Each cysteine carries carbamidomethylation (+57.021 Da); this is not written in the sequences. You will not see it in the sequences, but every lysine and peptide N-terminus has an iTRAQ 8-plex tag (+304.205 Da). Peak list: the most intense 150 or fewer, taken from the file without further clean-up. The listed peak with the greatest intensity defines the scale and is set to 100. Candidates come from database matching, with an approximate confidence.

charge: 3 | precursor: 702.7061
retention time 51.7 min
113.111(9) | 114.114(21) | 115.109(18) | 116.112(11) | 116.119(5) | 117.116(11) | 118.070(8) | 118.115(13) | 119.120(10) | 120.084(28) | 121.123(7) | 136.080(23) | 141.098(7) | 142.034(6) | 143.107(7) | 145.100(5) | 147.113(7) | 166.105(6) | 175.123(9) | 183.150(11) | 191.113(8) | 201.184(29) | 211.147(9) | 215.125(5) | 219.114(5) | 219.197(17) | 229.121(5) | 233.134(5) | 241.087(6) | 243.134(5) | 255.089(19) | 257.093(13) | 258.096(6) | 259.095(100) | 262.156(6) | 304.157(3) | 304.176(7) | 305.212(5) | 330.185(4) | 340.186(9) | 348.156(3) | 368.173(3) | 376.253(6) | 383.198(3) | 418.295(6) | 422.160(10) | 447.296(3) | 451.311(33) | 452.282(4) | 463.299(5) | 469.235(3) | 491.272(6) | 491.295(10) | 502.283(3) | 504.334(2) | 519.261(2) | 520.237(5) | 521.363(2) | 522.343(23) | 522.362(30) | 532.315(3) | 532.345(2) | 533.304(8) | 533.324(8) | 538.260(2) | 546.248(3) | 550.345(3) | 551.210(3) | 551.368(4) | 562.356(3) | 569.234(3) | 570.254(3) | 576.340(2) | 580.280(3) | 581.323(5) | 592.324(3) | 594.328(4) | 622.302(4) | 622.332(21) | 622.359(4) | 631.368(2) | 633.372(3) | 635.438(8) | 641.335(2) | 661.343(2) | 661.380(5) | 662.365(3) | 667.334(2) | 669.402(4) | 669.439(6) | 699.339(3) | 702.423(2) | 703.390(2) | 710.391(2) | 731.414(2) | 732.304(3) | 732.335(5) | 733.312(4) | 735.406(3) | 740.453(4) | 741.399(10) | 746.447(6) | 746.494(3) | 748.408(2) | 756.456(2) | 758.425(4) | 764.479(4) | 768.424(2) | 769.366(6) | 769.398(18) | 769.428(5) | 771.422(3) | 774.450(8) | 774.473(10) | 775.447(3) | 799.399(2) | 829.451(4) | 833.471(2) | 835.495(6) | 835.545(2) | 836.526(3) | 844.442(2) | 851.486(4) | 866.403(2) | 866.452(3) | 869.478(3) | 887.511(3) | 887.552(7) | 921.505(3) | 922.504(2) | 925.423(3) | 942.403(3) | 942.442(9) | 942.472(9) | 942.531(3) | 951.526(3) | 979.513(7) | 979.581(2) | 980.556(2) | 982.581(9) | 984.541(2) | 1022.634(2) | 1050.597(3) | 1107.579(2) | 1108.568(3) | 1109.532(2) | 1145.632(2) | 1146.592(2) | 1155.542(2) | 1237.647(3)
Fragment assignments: 113.111: reporter | 114.114: reporter | 115.109: reporter | 116.112: reporter | 116.119: reporter | 117.116: reporter | 118.115: reporter | 119.120: reporter | 121.123: reporter | 305.212: tag ion | 451.311: y1 | 463.299: a1 | 491.272: y6-NH3^2+ | 491.295: b1 | 522.362: y2 | 594.328: a2 | 622.332: b2 | 740.453: y4 | 741.399: a3 | 769.398: b3 | 799.399: y11-H2O^2+ | 851.486: y5-H2O | 866.452: b4 | 1108.568: b6 | 1237.647: b7
Ranking:
1. WMFPLEEEAFAK | secure, 99%
Theoretical neutral mass: 2105.1117 Da | Error: -7.2 ppm | Bonds covered: 9 of 11

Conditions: The origin of the sample is Arachis hypogaea. Recorded for this sample: run type: fraction series; material: shell; extract: high-pH reversed-phase peptide fraction; itraq channels: mixed treatment conditions. Proteins were digested with trypsin. The measurements were made on TripleTOF 5600.